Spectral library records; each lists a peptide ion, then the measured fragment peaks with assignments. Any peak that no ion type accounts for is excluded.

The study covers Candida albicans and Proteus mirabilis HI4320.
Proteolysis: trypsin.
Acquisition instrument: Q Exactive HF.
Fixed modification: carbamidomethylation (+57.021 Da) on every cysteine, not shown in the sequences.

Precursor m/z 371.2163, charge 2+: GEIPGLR
(155.081;0.140) [internal PG]
(158.092;0.070) [y1-NH3]
(159.077;0.231) [a2]
(175.119;0.258) [y1]
(187.071;0.206) [b2]
(221.641;0.027) [y4^2+]
(268.165;0.049) [internal IPG]
(271.176;0.028) [y2-NH3]
(288.204;0.036) [y2]
(328.198;0.046) [y3-NH3]
(345.224;0.139) [y3]
(424.269;0.035) [y4-H2O]
(425.251;0.179) [y4-NH3]
(442.278;1.000) [y4]
(555.360;0.099) [y5]
Estimated confidence: almost certain

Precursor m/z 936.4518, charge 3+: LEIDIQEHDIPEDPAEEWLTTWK
(129.102;0.149) [y1-H2O]
(130.086;0.178) [y1-NH3]
(141.102;0.114) [internal PA-CO]
(147.112;0.256) [y1]
(159.092;0.705) [immonium W]
(169.097;0.230) [internal PA]
(183.149;0.223) [internal IP-CO]
(199.108;0.207) [internal PE-CO]
(201.123;0.214) [internal ID-CO]
(211.145;0.230) [internal IP]
(215.139;1.000) [a2]
(227.103;0.163) [internal PE]
(229.119;0.143) [internal ID]
(242.147;0.112) [internal IQ]
(243.134;0.858) [b2]
(253.092;0.209) [internal HD]
(258.108;0.131) [internal QE]
(284.124;0.117) [internal DPA]
(298.140;0.295) [internal PAE]
(333.192;0.321) [y2]
(342.129;0.721) [internal PED]
(382.134;0.106) [internal EHD]
(427.181;0.315) [internal PAEE]
(434.237;0.343) [y3]
(471.245;0.147) [b4]
(535.289;0.439) [y4]
(595.285;0.150) [b10-NH3^2+]
(639.264;0.093) [internal PEDPAE]
(648.370;0.187) [y5]
(708.345;0.109) [b12-NH3^2+]
(834.443;0.241) [y6]
(963.481;0.156) [y7]
(1092.530;0.172) [y8]
(1093.518;0.683) [b9]
(1206.589;0.237) [b10]
(1260.625;0.213) [y10]
Estimated confidence: almost certain

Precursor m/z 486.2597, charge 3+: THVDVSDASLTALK
(129.102;0.466) [y1-H2O]
(130.086;0.404) [y1-NH3]
(147.112;0.648) [y1]
(239.113;1.000) [b2]
(260.196;0.601) [y2]
(331.232;0.162) [y3]
(338.182;0.437) [b3]
(432.281;0.387) [y4]
(453.208;0.796) [b4]
(632.400;0.186) [y6]
(703.438;0.142) [y7]
Estimated confidence: almost certain

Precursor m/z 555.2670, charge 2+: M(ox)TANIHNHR
(175.119;0.726) [y1]
(249.090;0.364) [b2]
(312.178;0.431) [y2]
(409.196;0.167) [y3-NH3]
(426.219;0.507) [y3]
(563.278;1.000) [y4]
(676.363;0.198) [y5]
(773.387;0.165) [y6-NH3]
(790.401;0.324) [y6]
(861.438;0.332) [y7]
Estimated confidence: almost certain